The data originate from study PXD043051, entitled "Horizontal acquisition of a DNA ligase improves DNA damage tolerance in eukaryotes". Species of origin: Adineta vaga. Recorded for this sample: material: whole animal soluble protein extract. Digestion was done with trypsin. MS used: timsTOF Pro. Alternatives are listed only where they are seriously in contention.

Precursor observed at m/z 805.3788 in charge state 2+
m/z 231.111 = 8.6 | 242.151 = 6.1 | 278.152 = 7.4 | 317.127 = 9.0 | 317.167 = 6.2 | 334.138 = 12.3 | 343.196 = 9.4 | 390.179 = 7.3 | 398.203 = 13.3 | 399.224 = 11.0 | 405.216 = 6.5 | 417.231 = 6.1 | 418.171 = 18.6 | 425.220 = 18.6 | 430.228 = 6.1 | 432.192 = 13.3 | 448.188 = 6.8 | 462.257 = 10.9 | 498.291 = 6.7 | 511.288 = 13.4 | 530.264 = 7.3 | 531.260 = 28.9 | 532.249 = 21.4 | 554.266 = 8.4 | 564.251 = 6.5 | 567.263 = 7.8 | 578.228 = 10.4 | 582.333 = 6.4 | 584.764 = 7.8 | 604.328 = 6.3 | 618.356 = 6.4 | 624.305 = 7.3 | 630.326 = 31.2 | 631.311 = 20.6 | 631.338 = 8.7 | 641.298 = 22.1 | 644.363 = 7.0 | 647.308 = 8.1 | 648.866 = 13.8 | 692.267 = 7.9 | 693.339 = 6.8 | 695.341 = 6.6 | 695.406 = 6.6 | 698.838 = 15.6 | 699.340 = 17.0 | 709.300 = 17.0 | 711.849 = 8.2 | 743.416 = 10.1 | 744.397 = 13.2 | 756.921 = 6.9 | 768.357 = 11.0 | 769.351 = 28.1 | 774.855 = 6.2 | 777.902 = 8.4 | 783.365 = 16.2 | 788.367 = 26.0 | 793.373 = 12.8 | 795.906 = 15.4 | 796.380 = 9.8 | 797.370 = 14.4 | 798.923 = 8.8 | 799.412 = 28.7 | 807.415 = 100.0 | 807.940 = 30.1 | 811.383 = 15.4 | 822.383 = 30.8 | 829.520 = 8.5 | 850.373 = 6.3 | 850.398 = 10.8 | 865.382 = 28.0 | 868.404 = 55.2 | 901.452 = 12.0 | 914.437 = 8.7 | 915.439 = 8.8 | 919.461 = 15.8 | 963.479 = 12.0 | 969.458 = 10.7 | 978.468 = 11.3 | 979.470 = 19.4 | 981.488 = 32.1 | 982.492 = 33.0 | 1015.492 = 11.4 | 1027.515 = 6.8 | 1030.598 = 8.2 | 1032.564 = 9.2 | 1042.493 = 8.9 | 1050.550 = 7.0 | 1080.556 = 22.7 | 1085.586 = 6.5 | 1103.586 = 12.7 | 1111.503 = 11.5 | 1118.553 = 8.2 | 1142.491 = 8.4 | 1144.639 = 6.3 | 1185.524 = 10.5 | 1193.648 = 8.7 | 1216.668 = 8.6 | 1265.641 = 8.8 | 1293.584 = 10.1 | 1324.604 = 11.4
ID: K[+57.0215]MDYNLFSEFMK [55%]; or [+57.0215]-KMDYNLFSEFMK [10%]; or KM[+57.0215]DYNLFSEFMK [10%]; or another sequence or form [25%]
Precursor neutral mass: 1608.743 Da
Matched peaks (best match):
278.152 y2
317.167 b2
425.220 y3
432.192 b3
554.266 y4
578.228 b4-NH3
641.298 y5
692.267 b5-NH3
709.300 b5
788.367 y6
822.383 b6
901.452 y7
969.458 b7
1015.492 y8
1185.524 b9
1293.584 y10